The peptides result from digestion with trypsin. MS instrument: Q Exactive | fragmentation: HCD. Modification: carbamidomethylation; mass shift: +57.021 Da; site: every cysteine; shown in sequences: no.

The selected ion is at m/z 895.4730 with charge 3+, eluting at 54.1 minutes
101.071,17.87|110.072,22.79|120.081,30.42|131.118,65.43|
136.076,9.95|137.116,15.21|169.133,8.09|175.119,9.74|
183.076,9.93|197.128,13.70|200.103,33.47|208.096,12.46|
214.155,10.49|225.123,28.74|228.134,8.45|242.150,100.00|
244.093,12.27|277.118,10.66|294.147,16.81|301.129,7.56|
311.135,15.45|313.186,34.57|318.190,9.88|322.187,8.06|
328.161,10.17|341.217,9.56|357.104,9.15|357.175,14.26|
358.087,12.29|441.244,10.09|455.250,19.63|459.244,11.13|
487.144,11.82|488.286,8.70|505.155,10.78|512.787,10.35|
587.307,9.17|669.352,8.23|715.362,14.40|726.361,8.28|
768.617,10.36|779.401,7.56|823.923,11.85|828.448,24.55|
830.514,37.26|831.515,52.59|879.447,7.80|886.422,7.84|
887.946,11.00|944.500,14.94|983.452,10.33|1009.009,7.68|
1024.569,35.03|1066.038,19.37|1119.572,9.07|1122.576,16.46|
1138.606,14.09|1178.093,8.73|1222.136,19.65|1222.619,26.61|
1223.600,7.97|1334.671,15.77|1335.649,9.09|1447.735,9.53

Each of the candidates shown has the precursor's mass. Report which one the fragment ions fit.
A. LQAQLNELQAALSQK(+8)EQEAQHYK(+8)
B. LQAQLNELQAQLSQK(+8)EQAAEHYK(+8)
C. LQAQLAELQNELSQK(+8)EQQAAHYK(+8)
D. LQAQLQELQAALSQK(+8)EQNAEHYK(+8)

Answer: B
Matched fragment ions of the b and y series: 12 for A, 17 for B, 8 for C and 8 for D.

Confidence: 0.99
Fragment annotation: 101.071 = imm. Q; 110.072 = imm. H; 136.076 = imm. Y; 137.116 = y1-H2O; 200.103 = internal-QA; 214.155 = a2; 225.123 = b2-NH3; 228.134 = internal-LN; 242.150 = b2; 244.093 = internal-NE; 301.129 = internal-HY; 313.186 = b3; 318.190 = y2; 328.161 = internal-QAQ; 357.175 = internal-LNE; 441.244 = b4; 455.250 = y3; 715.362 = y12-H2O^2; 726.361 = y6; 779.401 = b7-H2O; 823.923 = y14^2; 879.447 = y15-NH3^2; 887.946 = y15^2; 944.500 = y16^2; 983.452 = y8; 1009.009 = y17^2; 1066.038 = y18^2; 1119.572 = y9; 1122.576 = y19^2; 1178.093 = y20-NH3^2; 1222.136 = y21^2; 1334.671 = y11; 1447.735 = y12